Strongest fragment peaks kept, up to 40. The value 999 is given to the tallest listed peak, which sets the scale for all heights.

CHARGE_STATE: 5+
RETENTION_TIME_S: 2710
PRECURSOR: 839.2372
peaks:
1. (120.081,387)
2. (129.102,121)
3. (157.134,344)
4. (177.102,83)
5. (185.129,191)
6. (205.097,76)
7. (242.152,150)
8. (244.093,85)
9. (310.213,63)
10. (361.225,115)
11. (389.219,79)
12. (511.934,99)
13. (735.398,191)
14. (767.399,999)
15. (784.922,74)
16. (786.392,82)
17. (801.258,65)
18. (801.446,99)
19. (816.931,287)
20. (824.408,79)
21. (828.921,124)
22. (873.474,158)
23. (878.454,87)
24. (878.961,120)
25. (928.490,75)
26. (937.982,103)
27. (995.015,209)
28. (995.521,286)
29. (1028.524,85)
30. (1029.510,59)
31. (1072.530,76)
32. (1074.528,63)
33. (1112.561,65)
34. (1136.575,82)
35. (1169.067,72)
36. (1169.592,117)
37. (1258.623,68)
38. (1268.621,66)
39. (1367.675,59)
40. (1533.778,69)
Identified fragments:
1533.778 → y14
767.399 → y14++
511.934 → y14+++
816.931 → y15++
873.474 → y16++
937.982 → y17++
995.015 → y18++
1169.067 → y21++
185.129 → b2
242.152 → b3
389.219 → b4
1258.623 → b11
828.921 → b15++
878.454 → b16++
1028.524 → b19++
1268.621 → b34+++
129.102 → y1-H2O
735.398 → y14-CH4SO++
157.134 → a2
361.225 → a4
177.102 → GF-CO internal
205.097 → GF internal
244.093 → DQ internal
310.213 → IVP internal
120.081 → Imm-F
878.961 → b16++ isotope
995.521 → y18++ isotope
Best hit: ALGFVDQELERPMIGVVNSFNEIVPGHM(ox)HLNEITAAVK with an M+1 precursor (prob. 0.50) or ALGFVDQELERPMIGVVNSFN(deam)EIVP(ox)GHMHLNEITAAVK (prob. 0.15) or ALGFVDQELERPMIGVVNSFN(deam)EIVPGHM(ox)HLNEITAAVK (prob. 0.15)
Precursor neutral mass: 4191.150 Da (M+1 peak)

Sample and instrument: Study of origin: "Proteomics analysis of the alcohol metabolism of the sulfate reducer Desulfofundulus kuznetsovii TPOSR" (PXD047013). Species sampled: Desulfofundulus sp. TPOSR. Sample details: strain: TPOSR (DSM 110707); genome: GCF_011393055.1; material: cells; treatment: lactate (20 mM) as electron donor; time: mid-exponential phase. The peptides result from digestion with trypsin. The fragmentation method was HCD, and the measurements were made on Orbitrap Exploris 480.